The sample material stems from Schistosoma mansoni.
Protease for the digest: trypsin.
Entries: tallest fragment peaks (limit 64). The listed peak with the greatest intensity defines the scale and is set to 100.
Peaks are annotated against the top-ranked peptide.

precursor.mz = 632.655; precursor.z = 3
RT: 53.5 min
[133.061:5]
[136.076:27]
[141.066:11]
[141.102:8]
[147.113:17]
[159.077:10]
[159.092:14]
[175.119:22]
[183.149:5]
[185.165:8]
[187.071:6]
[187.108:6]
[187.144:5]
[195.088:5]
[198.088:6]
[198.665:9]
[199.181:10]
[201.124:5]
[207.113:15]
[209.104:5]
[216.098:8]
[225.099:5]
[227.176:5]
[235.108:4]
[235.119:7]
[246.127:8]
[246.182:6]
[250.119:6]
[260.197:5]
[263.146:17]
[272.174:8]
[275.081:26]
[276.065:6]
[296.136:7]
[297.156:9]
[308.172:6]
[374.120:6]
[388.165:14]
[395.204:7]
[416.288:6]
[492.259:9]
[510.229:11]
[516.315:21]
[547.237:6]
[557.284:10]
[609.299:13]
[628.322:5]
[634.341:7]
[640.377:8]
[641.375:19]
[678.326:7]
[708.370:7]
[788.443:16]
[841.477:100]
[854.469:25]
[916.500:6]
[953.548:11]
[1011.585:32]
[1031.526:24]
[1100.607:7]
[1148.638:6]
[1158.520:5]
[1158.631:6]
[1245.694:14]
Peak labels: y1 175.119 | y4 516.315 | y7 841.477 | y9 1011.585 | y10 1148.638 | y11 1245.694 | b2 159.077 | b2-H2O 141.066 | int. HGI 308.172 | Y immonium 136.076
Call: GTNYQSPHGIPIDLLDR
Confidence: 90%
PTMs: none
Share of listed intensity explained: 34%
Bond coverage: 7 of 16
Source protein: RuvB-like helicase (A0A3Q0KM13)
Residues: 337-353
Protein's organism: Schistosoma mansoni
Measured neutral mass: 1894.943 Da